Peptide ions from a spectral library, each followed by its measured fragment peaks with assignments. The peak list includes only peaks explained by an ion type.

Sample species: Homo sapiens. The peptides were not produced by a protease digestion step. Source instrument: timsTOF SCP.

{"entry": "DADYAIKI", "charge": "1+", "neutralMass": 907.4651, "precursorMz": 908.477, "peaks": [[536.203,10000,"b5"],[465.163,3439,"b4"],[649.283,3383,"b6"],[607.373,2412,"y5"],[508.207,1462,"a5"],[437.168,1095,"a4"],[260.197,1078,"y2"],[793.450,1009,"y7"],[373.281,930,"y3"],[463.215,802,"DYAI internal"],[444.325,444,"y4"],[518.187,397,"b5-H2O"],[777.393,362,"b7"]]}
Confidence: near certain

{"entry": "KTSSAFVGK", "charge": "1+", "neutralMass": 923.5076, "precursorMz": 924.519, "peaks": [[721.384,10000,"b7"],[450.272,6040,"y4"],[693.383,5298,"a7"],[622.319,4148,"b6"],[695.365,3474,"y7"],[778.406,2607,"b8"],[303.203,2258,"y3"],[703.390,1787,"b7-H2O"],[796.432,1378,"y8"]]}
Confidence: near certain